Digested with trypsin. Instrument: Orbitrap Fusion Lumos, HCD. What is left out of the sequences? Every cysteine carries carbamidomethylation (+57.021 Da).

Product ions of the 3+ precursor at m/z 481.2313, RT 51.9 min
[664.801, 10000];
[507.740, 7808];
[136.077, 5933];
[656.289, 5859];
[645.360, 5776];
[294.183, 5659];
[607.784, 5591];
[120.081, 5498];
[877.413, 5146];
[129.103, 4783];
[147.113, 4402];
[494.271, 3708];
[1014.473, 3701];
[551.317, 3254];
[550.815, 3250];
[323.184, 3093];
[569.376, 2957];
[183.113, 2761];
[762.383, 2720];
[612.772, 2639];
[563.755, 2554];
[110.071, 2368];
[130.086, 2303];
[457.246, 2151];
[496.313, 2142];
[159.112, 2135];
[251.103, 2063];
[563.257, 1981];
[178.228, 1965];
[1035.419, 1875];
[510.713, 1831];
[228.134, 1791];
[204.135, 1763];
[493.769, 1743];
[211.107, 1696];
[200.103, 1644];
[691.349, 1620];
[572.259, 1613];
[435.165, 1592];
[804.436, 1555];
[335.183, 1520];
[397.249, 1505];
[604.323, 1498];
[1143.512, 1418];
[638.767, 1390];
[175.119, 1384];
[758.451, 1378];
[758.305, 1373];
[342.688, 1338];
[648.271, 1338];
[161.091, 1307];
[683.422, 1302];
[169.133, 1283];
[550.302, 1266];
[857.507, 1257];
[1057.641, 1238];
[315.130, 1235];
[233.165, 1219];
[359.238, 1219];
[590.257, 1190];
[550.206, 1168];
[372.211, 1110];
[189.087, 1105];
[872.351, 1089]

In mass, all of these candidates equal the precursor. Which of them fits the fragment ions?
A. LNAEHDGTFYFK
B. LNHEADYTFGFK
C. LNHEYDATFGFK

LNAEHDGTFYFK, choice A. How many b and y ions does each candidate match? 12 for A, 7 for B and 5 for C.

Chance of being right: 0.99
Peak annotations:
110.07  immonium H
120.08  immonium F
129.10  y1-H2O
130.09  y1-NH3
136.08  immonium Y
147.11  y1
211.11  b2-NH3
228.13  b2
294.18  y2
315.13  int(NAE)
457.25  y3
507.74  y8++
563.26  y9-H2O++
563.76  y9-H2O++ M+1
572.26  y9++
607.78  y10++
656.29  y11-NH3++
664.80  y11++
762.38  y6
877.41  y7
1014.47  y8
1143.51  y9